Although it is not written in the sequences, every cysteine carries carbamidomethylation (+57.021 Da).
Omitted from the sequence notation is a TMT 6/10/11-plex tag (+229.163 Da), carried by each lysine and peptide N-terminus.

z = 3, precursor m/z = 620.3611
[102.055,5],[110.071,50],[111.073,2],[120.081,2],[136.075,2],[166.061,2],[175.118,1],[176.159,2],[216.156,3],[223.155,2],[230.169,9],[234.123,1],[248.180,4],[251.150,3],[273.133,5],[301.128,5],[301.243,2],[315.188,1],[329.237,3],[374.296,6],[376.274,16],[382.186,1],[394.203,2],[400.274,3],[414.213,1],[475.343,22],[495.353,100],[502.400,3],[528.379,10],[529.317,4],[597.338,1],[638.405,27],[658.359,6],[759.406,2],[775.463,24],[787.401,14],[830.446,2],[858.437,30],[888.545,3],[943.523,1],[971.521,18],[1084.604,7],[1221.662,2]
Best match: VAEEEALLHYVK (0.99)
Modifications: only the fixed ones; Elemental formula: C80[13C]8H141N17[15N]2O24; Calculated monoisotopic mass: 1858.0606 Da; Intensity explained: 66%; Cleavages seen: 11 of 11; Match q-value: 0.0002; Observed mass: 1858.061 Da
Annotation:
y(1): 376.27
y(2): 475.34
y(3): 638.41
y(4): 775.46
y(5): 888.55
b(1): 329.24
b(2): 400.27
b(3): 529.32
b(4): 658.36
b(5): 787.40
b(6): 858.44
b(7): 971.52
b(8): 1084.60
b(9): 1221.66
a(1): 301.24
a(5): 759.41
a(6): 830.45
a(7): 943.52
internal LH-CO: 223.16
internal LH: 251.15
internal HY-CO: 273.13
internal HY: 301.13
internal LHY: 414.21
immonium E: 102.06
immonium H: 110.07
immonium Y: 136.08
tag ion: 230.17
immonium H iso1: 111.07

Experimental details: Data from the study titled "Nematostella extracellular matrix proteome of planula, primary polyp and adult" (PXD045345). The sample under study is from Nematostella vectensis. Conditions of this sample: material: decellularized mesoglea (extracellular matrix). The digest was prepared with trypsin. Instrument | Q Exactive.